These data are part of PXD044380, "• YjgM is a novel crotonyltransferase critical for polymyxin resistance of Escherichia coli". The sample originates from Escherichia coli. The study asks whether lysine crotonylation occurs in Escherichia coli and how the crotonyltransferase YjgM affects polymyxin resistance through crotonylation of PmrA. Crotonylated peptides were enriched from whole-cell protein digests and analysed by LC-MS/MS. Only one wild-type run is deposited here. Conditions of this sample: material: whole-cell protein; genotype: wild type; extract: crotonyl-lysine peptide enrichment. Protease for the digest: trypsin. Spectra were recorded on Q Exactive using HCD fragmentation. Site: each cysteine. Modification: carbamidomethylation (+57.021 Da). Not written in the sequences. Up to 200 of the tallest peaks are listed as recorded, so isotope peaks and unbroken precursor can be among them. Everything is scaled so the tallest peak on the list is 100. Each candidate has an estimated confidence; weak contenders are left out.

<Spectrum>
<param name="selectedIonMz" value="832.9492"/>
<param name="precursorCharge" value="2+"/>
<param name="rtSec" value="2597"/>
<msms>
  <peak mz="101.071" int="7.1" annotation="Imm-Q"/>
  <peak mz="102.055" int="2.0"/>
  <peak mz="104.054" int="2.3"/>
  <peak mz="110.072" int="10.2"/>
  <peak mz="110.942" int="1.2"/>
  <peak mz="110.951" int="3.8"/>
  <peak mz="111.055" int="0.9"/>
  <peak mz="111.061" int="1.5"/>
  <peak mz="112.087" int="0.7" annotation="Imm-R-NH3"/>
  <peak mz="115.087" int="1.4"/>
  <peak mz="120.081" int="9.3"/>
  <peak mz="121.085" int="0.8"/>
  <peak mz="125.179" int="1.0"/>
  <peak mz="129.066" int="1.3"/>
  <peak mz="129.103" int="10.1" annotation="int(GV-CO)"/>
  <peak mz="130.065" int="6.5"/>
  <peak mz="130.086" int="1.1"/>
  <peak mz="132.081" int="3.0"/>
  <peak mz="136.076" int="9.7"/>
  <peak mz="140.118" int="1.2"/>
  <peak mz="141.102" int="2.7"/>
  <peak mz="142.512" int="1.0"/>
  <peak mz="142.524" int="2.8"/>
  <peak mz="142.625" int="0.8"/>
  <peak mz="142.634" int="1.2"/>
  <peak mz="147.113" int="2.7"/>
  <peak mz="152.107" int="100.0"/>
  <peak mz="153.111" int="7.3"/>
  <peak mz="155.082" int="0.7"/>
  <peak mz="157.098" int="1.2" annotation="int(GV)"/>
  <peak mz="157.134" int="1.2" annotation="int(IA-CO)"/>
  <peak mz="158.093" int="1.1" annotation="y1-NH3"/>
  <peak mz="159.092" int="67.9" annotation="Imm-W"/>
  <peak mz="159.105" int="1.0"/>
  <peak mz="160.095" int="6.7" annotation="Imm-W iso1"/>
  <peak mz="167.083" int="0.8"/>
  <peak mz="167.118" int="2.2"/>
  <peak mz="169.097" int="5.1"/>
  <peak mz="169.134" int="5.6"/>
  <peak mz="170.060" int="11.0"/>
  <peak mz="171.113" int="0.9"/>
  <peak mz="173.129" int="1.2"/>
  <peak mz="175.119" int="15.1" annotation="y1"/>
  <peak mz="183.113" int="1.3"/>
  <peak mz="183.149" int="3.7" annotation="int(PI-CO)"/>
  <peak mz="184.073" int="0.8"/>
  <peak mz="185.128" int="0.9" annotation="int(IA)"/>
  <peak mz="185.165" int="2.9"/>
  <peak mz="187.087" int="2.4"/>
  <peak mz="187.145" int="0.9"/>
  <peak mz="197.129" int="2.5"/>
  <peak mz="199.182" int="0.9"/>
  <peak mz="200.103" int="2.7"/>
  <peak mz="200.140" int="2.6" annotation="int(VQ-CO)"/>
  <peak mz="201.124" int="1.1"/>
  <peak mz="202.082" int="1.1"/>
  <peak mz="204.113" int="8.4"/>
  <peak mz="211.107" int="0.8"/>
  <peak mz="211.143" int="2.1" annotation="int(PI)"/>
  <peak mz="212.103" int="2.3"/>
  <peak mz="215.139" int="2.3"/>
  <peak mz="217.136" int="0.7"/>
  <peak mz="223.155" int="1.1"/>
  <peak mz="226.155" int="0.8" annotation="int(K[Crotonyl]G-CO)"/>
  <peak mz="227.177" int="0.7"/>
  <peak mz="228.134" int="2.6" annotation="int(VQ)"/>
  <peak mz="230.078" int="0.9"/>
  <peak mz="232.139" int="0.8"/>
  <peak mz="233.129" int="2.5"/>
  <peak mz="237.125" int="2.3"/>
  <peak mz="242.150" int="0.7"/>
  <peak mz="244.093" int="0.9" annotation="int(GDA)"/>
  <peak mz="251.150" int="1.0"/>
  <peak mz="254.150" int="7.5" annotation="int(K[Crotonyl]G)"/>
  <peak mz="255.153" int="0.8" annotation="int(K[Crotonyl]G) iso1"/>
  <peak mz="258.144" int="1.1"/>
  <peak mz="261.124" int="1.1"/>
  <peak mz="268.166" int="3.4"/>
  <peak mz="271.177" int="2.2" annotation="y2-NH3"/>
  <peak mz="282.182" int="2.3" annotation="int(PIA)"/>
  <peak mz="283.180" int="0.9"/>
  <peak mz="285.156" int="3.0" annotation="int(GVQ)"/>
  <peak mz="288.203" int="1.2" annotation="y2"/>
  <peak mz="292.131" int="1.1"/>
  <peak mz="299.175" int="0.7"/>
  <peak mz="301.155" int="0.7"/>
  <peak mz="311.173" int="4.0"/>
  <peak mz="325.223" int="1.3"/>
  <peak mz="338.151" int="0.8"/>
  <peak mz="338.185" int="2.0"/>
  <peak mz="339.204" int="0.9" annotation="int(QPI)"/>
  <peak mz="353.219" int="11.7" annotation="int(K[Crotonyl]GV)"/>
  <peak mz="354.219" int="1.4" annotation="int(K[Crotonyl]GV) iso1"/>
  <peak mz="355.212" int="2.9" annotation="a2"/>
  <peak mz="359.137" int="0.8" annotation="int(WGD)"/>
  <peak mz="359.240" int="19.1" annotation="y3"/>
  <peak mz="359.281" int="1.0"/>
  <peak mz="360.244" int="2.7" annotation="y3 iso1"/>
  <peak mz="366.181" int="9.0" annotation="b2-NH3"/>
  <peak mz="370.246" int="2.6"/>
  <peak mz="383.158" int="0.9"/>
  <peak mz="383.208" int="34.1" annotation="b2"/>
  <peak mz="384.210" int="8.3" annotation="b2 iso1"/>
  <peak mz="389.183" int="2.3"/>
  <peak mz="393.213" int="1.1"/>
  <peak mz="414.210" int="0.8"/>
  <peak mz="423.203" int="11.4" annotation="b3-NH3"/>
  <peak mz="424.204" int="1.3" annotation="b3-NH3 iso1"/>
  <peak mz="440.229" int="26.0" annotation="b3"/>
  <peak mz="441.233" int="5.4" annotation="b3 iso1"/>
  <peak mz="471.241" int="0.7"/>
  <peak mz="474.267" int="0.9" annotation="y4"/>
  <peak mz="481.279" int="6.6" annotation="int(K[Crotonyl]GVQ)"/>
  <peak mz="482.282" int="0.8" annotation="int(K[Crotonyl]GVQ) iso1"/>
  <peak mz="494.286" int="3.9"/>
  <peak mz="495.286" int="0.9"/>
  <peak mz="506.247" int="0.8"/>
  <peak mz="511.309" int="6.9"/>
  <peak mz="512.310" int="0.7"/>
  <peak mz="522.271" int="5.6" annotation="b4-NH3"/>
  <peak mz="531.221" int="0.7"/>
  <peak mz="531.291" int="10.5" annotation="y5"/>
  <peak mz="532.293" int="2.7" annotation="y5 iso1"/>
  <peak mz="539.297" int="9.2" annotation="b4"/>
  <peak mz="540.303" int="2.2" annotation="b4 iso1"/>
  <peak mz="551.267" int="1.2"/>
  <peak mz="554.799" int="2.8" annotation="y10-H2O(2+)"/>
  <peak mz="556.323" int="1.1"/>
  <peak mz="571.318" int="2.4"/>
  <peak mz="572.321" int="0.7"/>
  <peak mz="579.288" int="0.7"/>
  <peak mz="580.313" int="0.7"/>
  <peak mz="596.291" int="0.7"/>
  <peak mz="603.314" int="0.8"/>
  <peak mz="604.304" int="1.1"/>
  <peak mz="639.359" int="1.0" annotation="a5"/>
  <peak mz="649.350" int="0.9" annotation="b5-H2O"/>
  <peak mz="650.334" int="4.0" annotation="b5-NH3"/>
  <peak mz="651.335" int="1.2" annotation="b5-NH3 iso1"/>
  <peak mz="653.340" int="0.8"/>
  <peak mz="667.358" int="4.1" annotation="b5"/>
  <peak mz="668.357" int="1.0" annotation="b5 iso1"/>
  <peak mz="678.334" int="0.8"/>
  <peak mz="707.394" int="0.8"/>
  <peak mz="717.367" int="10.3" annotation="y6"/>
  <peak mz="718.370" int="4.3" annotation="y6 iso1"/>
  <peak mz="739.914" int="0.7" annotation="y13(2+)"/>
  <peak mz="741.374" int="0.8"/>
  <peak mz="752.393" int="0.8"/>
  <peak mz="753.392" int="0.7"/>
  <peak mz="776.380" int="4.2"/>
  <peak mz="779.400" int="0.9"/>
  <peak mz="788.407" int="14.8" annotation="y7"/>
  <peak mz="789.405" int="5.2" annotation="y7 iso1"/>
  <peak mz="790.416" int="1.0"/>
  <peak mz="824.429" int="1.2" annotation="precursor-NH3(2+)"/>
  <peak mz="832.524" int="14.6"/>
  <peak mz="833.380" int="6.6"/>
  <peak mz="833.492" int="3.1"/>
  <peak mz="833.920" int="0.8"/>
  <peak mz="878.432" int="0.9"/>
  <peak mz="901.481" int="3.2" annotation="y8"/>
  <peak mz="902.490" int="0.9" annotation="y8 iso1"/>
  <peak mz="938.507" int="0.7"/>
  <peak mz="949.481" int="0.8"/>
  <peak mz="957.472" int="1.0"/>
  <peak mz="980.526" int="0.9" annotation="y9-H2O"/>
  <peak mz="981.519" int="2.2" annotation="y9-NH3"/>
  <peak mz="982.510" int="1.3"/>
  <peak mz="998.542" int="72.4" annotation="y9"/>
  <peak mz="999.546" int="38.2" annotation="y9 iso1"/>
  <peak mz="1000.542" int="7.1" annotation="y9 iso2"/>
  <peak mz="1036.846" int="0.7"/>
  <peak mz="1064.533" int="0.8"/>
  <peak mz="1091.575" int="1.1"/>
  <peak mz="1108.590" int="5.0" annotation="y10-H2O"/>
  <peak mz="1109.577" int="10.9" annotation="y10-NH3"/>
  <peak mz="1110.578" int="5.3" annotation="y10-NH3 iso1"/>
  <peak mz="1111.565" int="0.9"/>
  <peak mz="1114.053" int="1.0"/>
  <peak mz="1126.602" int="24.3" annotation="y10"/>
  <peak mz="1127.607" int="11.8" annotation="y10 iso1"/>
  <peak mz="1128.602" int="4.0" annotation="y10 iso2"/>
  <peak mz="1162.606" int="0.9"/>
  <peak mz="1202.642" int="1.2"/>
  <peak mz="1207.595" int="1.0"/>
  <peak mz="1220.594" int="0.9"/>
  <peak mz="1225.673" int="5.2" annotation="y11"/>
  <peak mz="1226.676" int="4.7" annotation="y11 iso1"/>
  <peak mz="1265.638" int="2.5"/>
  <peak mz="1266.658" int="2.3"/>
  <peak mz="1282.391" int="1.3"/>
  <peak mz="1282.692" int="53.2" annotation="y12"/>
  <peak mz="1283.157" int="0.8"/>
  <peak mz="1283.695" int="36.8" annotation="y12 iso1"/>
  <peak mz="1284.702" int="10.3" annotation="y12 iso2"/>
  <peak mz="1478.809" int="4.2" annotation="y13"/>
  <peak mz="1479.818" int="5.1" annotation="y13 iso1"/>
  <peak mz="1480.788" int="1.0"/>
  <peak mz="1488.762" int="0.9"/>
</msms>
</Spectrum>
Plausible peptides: {"WK[Crotonyl]GVQPIAWGDALR": 0.99}
Molecular formula: C79H117N21O19 | Monoisotopic mass: 1663.8835 Da | Error: +0.2 ppm | From protein: Anaerobic glycerol-3-phosphate dehydrogenase subunit A (glpA, P0A9C1) | Organism: Escherichia coli | Measured neutral mass: 1663.884 Da | Order not shown by the fragments: none